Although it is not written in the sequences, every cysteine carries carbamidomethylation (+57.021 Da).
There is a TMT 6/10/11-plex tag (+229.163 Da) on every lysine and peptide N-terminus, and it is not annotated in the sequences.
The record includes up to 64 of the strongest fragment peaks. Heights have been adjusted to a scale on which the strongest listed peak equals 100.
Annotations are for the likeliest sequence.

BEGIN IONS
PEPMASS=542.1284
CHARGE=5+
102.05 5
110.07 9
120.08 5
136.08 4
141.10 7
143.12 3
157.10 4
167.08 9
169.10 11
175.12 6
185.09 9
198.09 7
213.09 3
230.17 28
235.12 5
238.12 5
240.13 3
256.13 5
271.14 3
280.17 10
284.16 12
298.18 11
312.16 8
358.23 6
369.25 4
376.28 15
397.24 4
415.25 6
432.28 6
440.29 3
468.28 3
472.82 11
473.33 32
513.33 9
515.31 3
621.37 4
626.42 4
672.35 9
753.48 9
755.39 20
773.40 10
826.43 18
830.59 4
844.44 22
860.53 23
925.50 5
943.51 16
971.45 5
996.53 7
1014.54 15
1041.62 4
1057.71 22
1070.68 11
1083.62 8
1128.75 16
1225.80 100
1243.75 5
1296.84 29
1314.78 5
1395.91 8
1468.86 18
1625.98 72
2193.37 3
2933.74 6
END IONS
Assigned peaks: {"102.05": "immonium E", "141.10": "int(AP-28)", "157.10": "int(PS-28)", "167.08": "int(PS-18)", "169.10": "int(AP)", "185.09": "int(PS)", "230.17": "intact tag", "238.12": "int(APS-18)", "240.13": "int(APA)", "256.13": "int(APS)", "280.17": "int(PSL-18)", "298.18": "int(PSL)", "358.23": "b1", "376.28": "y1", "397.24": "int(PSLV)", "415.25": "b2", "468.28": "int(PSLVA)", "472.82": "y4(2+)", "473.33": "y2", "515.31": "a3", "672.35": "b4", "753.48": "int(PALNK)", "755.39": "b5-18", "773.40": "b5", "826.43": "b6-18", "830.59": "y3", "844.44": "b6", "925.50": "b7-18", "943.51": "b7", "996.53": "b8-18", "1014.54": "b8", "1057.71": "y5", "1128.75": "y6", "1225.80": "y7", "1296.84": "y8", "1395.91": "y9"}
Putative peptide: QGQETAVAPSLVAPALNKPK - firm, 99%
Molecular formula: C113[13C]12H211N28[15N]3O34 | Share of listed intensity explained: 66% | Cleavages seen: 16 of 19 | Protein match: Microtubule-associated protein RP/EB family member 1 (MAPRE1, Q15691) | Residues: 131-150 | Measured neutral mass: 2705.606 Da | Residues the ladder does not order: Q3-E4, P9-L11

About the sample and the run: Source species: Homo sapiens. The sample: material: esophageal biopsy; multiplexed: Barrett's esophagus, paired adjacent normal and non-Barrett's control biopsies. The digest was prepared with trypsin. MS/MS acquired on Q Exactive HF-X. Note that fragments of known charge are reported as if singly charged.